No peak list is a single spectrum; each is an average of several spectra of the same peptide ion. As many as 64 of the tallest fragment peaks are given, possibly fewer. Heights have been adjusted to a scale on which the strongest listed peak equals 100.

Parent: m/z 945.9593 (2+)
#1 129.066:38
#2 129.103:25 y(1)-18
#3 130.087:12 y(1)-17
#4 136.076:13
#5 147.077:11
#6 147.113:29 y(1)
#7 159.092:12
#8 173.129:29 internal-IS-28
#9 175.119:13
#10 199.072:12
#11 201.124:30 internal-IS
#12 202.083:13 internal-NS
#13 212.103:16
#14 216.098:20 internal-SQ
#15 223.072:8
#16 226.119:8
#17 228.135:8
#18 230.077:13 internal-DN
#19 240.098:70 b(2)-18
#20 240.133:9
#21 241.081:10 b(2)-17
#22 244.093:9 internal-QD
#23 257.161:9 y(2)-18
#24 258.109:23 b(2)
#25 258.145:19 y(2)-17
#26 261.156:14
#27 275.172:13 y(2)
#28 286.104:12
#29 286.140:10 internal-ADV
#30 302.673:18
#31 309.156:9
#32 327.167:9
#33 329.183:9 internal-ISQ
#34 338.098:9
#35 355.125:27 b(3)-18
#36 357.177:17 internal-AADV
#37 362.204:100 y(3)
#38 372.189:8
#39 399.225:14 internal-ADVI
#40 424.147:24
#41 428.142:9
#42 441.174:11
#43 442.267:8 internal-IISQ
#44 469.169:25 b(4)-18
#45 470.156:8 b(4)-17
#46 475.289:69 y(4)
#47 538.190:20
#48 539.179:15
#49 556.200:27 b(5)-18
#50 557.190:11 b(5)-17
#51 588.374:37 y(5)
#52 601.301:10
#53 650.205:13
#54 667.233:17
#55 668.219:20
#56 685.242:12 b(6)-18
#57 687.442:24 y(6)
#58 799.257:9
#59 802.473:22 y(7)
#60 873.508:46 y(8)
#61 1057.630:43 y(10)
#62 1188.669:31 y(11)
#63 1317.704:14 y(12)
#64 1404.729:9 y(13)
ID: EQDNSEMLAADVIISQK
Confidence: 99%
Bonds covered: 13 of 16
Stretches of unproven order: E1-Q2, D3-N4, L8-A9

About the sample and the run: Species sampled: Escherichia coli. Fragmentation method: HCD.